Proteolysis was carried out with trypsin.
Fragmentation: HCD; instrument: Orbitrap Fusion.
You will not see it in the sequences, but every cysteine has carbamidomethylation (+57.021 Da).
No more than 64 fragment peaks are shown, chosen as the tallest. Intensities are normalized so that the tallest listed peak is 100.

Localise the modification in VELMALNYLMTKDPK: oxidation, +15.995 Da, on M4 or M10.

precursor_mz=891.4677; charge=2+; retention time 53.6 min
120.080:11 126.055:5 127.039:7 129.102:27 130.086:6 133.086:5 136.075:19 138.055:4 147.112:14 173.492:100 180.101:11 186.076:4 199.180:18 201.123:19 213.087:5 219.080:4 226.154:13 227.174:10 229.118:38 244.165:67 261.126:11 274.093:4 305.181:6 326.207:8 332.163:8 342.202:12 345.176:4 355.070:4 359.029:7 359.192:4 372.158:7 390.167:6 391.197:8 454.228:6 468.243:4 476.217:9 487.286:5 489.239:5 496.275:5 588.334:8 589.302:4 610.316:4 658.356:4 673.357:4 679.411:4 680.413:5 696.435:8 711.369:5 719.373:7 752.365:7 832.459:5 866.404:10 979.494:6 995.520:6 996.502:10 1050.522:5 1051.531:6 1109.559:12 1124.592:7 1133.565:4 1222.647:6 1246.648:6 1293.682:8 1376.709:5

It is M4, and not M10, that fits y6 at 719.373, y9 at 1109.559 and y11 at 1293.682. The site is M4, and the peptide is written VELM[Oxidation]ALNYLMTKDPK.

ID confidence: 99%
Fragment assignments: [(147.112, "y1"), (244.165, "y2"), (359.192, "y3"), (487.286, "y4"), (588.334, "y5"), (719.373, "y6"), (832.459, "y7"), (995.520, "y8"), (1109.559, "y9"), (1222.647, "y10"), (1293.682, "y11"), (229.118, "b2"), (342.202, "b3"), (489.239, "b4"), (673.357, "b6"), (129.102, "y1-H2O"), (130.086, "y1-NH3"), (226.154, "y2-H2O"), (496.275, "b5-CH4SO"), (201.123, "a2"), (332.163, "int(LM[Oxidation]A)"), (345.176, "int(TKD)"), (372.158, "int(ELM[Oxidation]-H2O)"), (390.167, "int(ELM[Oxidation])"), (391.197, "int(LNY)"), (476.217, "int(MTKD)"), (136.075, "Imm-Y")]